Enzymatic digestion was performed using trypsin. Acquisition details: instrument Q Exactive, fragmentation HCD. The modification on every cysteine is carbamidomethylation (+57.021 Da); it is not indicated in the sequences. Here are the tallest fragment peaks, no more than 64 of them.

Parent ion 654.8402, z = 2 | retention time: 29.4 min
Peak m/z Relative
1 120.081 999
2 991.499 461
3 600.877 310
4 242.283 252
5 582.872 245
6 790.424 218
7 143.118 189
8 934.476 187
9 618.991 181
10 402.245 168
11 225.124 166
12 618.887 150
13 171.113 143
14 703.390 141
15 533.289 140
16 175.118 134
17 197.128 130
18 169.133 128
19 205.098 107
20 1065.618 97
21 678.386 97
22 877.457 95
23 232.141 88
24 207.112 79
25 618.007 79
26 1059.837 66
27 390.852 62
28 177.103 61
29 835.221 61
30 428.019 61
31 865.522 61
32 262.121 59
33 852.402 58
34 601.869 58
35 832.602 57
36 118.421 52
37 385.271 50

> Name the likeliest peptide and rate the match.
{"GLFGGSSGLMGLGR": 0.99}

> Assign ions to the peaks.
120.081 = immonium F | 143.118 = a2 | 171.113 = b2 | 175.118 = y1 | 177.103 = internal FG-CO | 205.098 = internal FG | 232.141 = y2 | 262.121 = internal FGG | 402.245 = y4 | 533.289 = y5 | 703.390 = y7 | 790.424 = y8 | 877.457 = y9 | 934.476 = y10 | 991.499 = y11

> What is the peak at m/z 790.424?
The peak at m/z 790.424 is assigned to y8, which represents the last 8 residues (SGLMGLGR), charge 1+.

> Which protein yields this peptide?
Putative aspartyl protease (Q8L9B3, Arabidopsis thaliana), residues 258 to 271 (other genes whose proteins hold it: 2).

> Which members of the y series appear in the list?
y1, y2, y4, y5, y7, y8, y9, y10 and y11.

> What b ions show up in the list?
b2.